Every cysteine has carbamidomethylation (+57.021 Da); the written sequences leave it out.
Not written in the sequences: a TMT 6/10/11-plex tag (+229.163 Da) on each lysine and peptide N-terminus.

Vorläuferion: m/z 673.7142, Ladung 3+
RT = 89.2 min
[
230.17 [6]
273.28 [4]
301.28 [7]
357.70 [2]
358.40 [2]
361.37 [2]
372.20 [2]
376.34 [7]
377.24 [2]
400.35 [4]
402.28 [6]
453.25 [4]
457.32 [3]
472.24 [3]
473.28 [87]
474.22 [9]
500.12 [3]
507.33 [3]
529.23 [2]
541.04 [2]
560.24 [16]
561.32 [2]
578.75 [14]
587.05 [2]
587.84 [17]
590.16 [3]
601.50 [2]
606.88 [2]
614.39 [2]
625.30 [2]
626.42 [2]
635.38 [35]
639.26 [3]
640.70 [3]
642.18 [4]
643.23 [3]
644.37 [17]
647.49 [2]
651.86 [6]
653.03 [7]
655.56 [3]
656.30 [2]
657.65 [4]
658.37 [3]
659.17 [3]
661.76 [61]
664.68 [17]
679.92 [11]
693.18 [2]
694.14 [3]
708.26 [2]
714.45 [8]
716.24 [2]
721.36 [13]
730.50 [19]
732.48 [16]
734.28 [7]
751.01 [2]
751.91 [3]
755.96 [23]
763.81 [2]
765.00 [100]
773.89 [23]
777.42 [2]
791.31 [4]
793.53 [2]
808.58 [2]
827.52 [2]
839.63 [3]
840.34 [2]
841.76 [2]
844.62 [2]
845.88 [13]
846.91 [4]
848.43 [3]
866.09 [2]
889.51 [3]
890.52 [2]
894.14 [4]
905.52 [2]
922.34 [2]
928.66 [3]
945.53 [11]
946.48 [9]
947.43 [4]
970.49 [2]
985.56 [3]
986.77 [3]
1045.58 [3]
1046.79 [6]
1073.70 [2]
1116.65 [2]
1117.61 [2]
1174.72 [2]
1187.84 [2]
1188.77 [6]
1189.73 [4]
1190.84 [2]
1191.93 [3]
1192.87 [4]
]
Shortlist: {"AQASFGPGQTLATSPK": "99%"}
Formula: C84[13C]8H149N21[15N]2O27; Calculated mass: 2018.1202 Da; Precursor mass error: +0.3 ppm; Backbone bonds with an ion: 10 of 15; Organism: Paratrimastix pyriformis; Neutral mass: 2018.121 Da
Fragment matches:
376.34 y1+
560.24 y3+
661.76 y4+
732.48 y5+
301.28 b1+
791.31 b6+
945.53 b8+
1073.70 b9+
1174.72 b10+
587.84 b10++
679.92 b12++
730.50 b13++
773.89 b14++
714.45 y5-H2O+
578.75 b10-H2O++
635.38 b11-H2O++
721.36 b13-H2O++
765.00 b14-H2O++
273.28 a1+
473.28 y2+ or b8++
644.37 b11++ or y4-NH3+
377.24 y1+ iso1
561.32 y3+ iso1

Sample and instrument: The sample originates from Paratrimastix pyriformis. Conditions of this sample: material: cells; tmt channels: differential centrifugation subcellular fractions (LOPIT). The sample was digested using trypsin. MS/MS on Orbitrap Fusion, fragmentation by CID. MS2 resolution: low (0.5 m/z tolerance).